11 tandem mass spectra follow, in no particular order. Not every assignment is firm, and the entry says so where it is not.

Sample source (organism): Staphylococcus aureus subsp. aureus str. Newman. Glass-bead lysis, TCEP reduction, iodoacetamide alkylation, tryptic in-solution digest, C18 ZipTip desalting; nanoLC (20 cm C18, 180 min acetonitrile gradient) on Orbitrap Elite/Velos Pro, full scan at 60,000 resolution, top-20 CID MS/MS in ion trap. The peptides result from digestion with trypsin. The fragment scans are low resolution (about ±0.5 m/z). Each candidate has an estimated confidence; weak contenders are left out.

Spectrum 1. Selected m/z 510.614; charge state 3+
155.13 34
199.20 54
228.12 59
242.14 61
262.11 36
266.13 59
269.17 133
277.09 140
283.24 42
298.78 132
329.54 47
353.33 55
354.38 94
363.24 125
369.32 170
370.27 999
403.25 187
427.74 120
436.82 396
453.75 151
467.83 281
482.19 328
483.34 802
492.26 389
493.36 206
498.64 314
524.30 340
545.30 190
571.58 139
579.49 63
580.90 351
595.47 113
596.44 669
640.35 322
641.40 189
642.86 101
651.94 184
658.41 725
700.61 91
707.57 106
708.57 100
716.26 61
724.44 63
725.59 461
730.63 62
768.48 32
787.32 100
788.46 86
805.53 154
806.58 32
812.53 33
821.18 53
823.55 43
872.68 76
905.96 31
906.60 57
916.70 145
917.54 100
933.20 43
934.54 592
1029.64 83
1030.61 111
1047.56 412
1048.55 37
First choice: LNTTDIFEILSQK[Label:13C(6)15N(2)]
Confidence: almost certain
Assigned peaks: 155.13 y1, 283.24 y2, 370.27 y3, 483.34 y4, 242.14 y4(2+), 596.44 y5, 298.78 y5(2+), 725.59 y6, 363.24 y6(2+), 872.68 y7, 436.82 y7(2+), 651.94 y11(2+), 228.12 b2, 545.30 b5, 658.41 b6, 805.53 b7, 403.25 b7(2+), 934.54 b8, 467.83 b8(2+), 1047.56 b9, 524.30 b9(2+), 580.90 b10(2+), 266.13 y2-NH3, 353.33 y3-NH3, 579.49 y5-NH3, 354.38 y6-H2O(2+), 642.86 y11-H2O(2+), 640.35 b6-H2O, 806.58 b7+i, 1048.55 b9+i

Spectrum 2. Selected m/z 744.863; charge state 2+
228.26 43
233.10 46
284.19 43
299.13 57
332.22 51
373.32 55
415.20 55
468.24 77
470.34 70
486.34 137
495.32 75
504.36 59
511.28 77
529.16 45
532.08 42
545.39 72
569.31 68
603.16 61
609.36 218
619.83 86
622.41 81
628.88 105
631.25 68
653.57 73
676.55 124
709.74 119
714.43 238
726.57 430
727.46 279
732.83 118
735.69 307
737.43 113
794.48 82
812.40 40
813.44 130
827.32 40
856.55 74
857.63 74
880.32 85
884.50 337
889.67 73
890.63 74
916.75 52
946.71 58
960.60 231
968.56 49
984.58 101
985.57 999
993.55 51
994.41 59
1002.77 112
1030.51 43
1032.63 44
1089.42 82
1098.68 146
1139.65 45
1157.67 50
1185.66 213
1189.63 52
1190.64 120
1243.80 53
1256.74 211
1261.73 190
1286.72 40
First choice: TMASITFQNYFR[Label:13C(6)15N(4)]
Confidence: almost certain
Assigned peaks: 332.22 y2, 495.32 y3, 609.36 y4, 737.43 y5, 884.50 y6, 985.57 y7, 1098.68 y8, 1185.66 y9, 1256.74 y10, 628.88 y10(2+), 233.10 b2, 504.36 b5, 994.41 b9, 1157.67 b10, 968.56 y7-NH3, 619.83 y10-H2O(2+), 373.32 b4-H2O, 486.34 b5-H2O, 1139.65 b10-H2O, 1286.72 b11-H2O, 735.69 prec-H2O(2+)

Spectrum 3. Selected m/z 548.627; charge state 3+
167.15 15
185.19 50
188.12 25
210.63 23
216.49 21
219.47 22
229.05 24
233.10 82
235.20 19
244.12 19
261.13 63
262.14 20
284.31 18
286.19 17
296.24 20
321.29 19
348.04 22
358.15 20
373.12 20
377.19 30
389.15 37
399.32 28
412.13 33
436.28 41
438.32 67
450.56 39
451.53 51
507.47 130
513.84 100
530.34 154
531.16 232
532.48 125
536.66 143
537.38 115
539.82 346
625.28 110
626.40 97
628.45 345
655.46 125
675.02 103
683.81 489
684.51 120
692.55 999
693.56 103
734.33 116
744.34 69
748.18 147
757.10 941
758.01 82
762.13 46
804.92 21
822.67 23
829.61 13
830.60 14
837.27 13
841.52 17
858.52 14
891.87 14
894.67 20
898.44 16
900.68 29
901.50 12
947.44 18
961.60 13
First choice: MEQIELFSIDK[Label:13C(6)15N(2)]FK[Label:13C(6)15N(2)]
Confidence: almost certain
Assigned peaks: 438.32 y3, 377.19 y6(2+), 900.68 y7, 507.47 y8(2+), 628.45 y10(2+), 692.55 y11(2+), 757.10 y12(2+), 261.13 b2, 389.15 b3, 744.34 b6, 748.18 y12-H2O(2+), 537.38 b9-H2O(2+), 233.10 a2, 901.50 y7+i

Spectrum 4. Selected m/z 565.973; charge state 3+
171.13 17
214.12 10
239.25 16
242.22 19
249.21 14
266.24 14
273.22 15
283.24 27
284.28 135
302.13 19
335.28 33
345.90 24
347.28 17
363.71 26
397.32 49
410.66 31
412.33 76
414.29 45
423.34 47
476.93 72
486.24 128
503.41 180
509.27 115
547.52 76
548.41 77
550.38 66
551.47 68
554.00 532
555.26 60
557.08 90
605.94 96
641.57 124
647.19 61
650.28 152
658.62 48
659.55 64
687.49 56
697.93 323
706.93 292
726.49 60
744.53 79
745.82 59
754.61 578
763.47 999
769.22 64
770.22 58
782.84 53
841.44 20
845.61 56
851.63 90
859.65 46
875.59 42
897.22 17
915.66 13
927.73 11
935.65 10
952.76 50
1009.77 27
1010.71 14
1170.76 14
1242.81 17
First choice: AVLLLHGFTGNSSDVR[Label:13C(6)15N(4)]
Confidence: almost certain
Assigned peaks: 486.24 y4, 687.49 y6, 744.53 y7, 845.61 y8, 423.34 y8(2+), 650.28 y12(2+), 763.47 y14(2+), 509.27 y14(3+), 397.32 b4, 851.63 b8, 952.76 b9, 476.93 b9(2+), 1009.77 b10, 605.94 b12(2+), 555.26 y5-H2O, 726.49 y7-H2O, 414.29 y8-H2O(2+), 641.57 y12-H2O(2+), 754.61 y14-H2O(2+), 503.41 y14-H2O(3+), 284.28 y2 or b3, 697.93 b14-H2O(2+) or y13-H2O(2+), 706.93 y13(2+) or b14(2+), 1010.71 b10+i

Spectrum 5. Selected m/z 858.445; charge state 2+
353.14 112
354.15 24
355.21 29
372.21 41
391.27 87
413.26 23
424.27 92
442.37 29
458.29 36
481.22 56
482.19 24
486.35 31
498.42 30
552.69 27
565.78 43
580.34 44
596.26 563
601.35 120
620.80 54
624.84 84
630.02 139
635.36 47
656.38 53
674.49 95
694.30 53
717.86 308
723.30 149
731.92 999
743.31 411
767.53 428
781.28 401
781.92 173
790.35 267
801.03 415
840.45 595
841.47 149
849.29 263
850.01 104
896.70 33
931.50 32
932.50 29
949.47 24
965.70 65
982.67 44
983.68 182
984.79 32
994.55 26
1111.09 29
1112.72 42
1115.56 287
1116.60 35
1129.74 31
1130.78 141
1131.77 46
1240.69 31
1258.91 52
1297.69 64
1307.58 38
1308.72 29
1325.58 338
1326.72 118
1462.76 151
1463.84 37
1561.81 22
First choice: DVNEQFSER[Label:13C(6)15N(4)]PIHVK[Label:13C(6)15N(2)]
Confidence: almost certain
Assigned peaks: 391.27 y3, 601.35 y5, 767.53 y6, 896.70 y7, 983.68 y8, 1130.78 y9, 565.78 y9(2+), 1258.91 y10, 630.02 y10(2+), 801.03 y13(2+), 458.29 b4, 949.47 b8, 1115.56 b9, 1325.58 b11, 1462.76 b12, 731.92 b12(2+), 1561.81 b13, 486.35 y4-H2O, 965.70 y8-H2O, 1112.72 y9-H2O, 1240.69 y10-H2O, 931.50 b8-H2O, 1307.58 b11-H2O, 1297.69 a11, 849.29 prec-H2O(2+), 984.79 y8+i, 1116.60 b9+i, 1131.77 y9+i, 1326.72 b11+i, 1463.84 b12+i

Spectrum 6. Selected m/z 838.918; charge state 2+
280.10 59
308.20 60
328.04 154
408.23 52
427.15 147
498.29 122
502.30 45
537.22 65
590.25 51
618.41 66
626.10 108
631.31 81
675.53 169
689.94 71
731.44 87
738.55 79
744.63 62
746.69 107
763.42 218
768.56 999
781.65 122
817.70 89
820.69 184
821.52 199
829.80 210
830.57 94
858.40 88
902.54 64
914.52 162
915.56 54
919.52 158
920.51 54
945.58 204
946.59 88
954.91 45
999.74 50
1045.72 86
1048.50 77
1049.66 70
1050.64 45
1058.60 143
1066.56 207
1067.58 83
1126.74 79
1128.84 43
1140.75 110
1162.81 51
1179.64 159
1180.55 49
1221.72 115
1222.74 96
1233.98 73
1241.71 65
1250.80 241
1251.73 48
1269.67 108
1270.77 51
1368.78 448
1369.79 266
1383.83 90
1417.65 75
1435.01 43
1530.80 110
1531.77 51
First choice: [Delta:H(2)C(2)]-DGEVALFRPEENFK
Confidence: highly likely
Assigned peaks: 408.23 y3, 537.22 y4, 763.42 y6, 919.52 y7, 1066.56 y8, 1179.64 y9, 1250.80 y10, 626.10 y10(2+), 675.53 y11(2+), 768.56 y13(2+), 328.04 b3, 427.15 b4, 498.29 b5, 914.52 b8, 1140.75 b10, 1269.67 b11, 1383.83 b12, 1530.80 b13, 902.54 y7-NH3, 1048.50 y8-H2O, 1241.71 a11, 829.80 prec-H2O(2+), 915.56 b8+i, 920.51 y7+i, 1067.58 y8+i, 1180.55 y9+i, 1270.77 b11+i, 1531.77 b13+i

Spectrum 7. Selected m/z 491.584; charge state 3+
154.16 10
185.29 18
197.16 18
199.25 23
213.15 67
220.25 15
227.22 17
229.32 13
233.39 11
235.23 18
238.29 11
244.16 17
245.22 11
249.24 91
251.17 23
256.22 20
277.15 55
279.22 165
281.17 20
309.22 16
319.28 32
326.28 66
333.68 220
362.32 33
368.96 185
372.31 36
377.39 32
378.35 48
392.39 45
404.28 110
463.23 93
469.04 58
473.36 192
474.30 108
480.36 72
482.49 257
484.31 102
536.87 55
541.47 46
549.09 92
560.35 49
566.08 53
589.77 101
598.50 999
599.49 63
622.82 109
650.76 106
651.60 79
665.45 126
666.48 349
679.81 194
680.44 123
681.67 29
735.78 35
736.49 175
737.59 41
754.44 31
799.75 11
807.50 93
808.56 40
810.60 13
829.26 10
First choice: FMC[Carbamidomethyl]LIAAPEGVEK[Label:13C(6)15N(2)]
Confidence: less likely
Assigned peaks: 666.48 y6, 279.22 b2, 665.45 b5, 736.49 b6, 368.96 b6(2+), 807.50 b7, 404.28 b7(2+), 536.87 b10-H2O(2+), 251.17 a2

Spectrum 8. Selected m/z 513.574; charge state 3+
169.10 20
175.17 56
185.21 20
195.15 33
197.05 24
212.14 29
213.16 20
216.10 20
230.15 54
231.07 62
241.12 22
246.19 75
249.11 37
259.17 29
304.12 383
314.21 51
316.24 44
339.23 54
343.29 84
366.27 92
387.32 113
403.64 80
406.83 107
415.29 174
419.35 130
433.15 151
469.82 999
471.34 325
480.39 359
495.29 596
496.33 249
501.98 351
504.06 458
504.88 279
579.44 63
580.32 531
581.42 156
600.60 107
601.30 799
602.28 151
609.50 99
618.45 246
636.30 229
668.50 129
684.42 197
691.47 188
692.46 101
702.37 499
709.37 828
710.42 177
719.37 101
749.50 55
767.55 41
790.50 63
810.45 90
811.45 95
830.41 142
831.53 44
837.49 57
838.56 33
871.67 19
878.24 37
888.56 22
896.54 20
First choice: [Carbamidomethyl]-REEETKEFEER
Confidence: more likely than not
Assigned peaks: 175.17 y1, 304.12 y2, 433.15 y3, 580.32 y4, 709.37 y5, 837.49 y6, 419.35 y6(2+), 469.82 y7(2+), 601.30 b4, 702.37 b5, 830.41 b6, 480.39 b7(2+), 618.45 b9(2+), 471.34 b7-H2O(2+), 609.50 b9-H2O(2+), 406.83 b6-H2O(2+) or b9-H2O(3+), 581.42 y4+i, 602.28 b4+i, 710.42 y5+i, 831.53 b6+i, 838.56 y6+i

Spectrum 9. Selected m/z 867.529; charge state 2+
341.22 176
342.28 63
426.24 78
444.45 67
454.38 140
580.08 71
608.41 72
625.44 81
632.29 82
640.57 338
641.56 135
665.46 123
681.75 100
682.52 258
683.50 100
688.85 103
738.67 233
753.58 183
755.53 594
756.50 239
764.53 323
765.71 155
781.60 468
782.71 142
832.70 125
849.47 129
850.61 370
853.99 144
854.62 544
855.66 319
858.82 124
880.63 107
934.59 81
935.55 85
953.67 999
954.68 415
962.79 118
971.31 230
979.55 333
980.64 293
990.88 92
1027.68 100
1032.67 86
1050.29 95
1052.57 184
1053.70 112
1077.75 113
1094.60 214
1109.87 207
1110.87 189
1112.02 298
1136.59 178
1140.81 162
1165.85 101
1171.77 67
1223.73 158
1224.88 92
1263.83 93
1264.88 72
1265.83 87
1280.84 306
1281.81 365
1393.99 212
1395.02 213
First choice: [Carbamidomethyl]-LAVIGNGVVVDPVALLK
Confidence: about even
Assigned peaks: 444.45 y4, 640.57 y6, 755.53 y7, 854.62 y8, 953.67 y9, 1052.57 y10, 1109.87 y11, 1223.73 y12, 1280.84 y13, 1393.99 y14, 341.22 b3, 454.38 b4, 625.44 b6, 682.52 b7, 781.60 b8, 880.63 b9, 979.55 b10, 1094.60 b11, 1263.83 y13-NH3, 608.41 b6-NH3, 665.46 b7-NH3, 764.53 b8-NH3, 962.79 b10-NH3, 1077.75 b11-NH3, 858.82 prec-H2O(2+), 641.56 y6+i, 683.50 b7+i, 756.50 y7+i, 765.71 b8-NH3+i, 855.66 y8+i, 954.68 y9+i, 1053.70 y10+i, 1224.88 y12+i, 1264.88 y13-NH3+i, 1395.02 y14+i

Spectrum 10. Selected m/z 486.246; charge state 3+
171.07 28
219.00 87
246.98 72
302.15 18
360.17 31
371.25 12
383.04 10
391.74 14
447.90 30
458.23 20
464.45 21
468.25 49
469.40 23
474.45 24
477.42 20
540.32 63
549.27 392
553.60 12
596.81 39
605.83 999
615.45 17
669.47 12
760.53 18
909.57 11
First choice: DMIESVLHTEFK[Label:13C(6)15N(2)]
Confidence: highly likely
Assigned peaks: 549.27 y9(2+), 605.83 y10(2+), 447.90 y11(3+), 246.98 b2, 360.17 b3, 540.32 y9-H2O(2+), 596.81 y10-H2O(2+), 219.00 a2

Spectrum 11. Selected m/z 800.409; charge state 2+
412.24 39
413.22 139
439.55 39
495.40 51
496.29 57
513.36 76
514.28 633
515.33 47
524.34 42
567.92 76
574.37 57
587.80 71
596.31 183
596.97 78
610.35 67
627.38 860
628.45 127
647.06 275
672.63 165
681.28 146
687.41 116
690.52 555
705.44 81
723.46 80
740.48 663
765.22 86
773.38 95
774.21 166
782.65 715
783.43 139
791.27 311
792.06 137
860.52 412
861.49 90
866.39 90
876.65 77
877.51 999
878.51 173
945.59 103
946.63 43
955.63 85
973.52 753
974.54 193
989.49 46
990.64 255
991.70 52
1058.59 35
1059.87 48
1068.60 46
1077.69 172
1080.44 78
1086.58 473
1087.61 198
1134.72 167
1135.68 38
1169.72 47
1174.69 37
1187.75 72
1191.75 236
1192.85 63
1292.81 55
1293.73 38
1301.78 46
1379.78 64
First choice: GYSTGGSLHIITNNR[Label:13C(6)15N(4)]
Confidence: almost certain
Assigned peaks: 413.22 y3, 514.28 y4, 627.38 y5, 740.48 y6, 877.51 y7, 990.64 y8, 1077.69 y9, 1134.72 y10, 567.92 y10(2+), 1191.75 y11, 596.31 y11(2+), 1292.81 y12, 647.06 y12(2+), 1379.78 y13, 690.52 y13(2+), 860.52 b9, 973.52 b10, 1086.58 b11, 1187.75 b12, 1301.78 b13, 496.29 y4-H2O, 1174.69 y11-NH3, 705.44 b8-H2O, 1068.60 b11-H2O, 1169.72 b12-H2O, 495.40 a6, 1058.59 a11, 723.46 b8 or y6-NH3, 791.27 prec-H2O(2+), 515.33 y4+i, 628.45 y5+i, 861.49 b9+i, 878.51 y7+i, 974.54 b10+i, 991.70 y8+i, 1087.61 b11+i, 1135.68 y10+i, 1192.85 y11+i, 1293.73 y12+i